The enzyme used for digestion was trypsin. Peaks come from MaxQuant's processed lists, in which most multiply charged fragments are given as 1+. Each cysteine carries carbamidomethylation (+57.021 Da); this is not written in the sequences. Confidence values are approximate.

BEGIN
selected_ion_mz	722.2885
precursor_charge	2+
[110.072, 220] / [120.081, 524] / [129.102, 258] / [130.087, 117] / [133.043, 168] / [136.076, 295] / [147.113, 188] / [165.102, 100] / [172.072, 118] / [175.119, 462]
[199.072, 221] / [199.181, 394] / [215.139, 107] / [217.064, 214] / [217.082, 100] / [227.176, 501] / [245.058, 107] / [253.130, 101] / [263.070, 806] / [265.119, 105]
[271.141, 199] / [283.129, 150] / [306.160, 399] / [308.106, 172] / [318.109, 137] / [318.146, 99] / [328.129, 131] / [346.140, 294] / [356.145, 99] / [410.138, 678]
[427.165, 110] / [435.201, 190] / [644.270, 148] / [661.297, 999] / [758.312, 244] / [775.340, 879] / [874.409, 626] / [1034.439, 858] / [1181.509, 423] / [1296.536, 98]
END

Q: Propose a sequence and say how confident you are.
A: M[Oxidation]DFCVNPEEMR
Assignment confidence: 0.99

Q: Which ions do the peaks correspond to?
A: y1+ 175.12, y2+ 306.16, y3+ 435.20, y5+ 661.30, y6+ 775.34, y7+ 874.41, y8+ 1034.44, y9+ 1181.51, y10+ 1296.54, b2+ 263.07, b3+ 410.14, y5-NH3+ 644.27, y6-NH3+ 758.31, b2-CH4SO+ 199.07, b2-H2O+ 245.06, b3-CH4SO+ 346.14, FC internal 308.11, PEE internal 356.15, imm(F) 120.08, imm(C(cam)) 133.04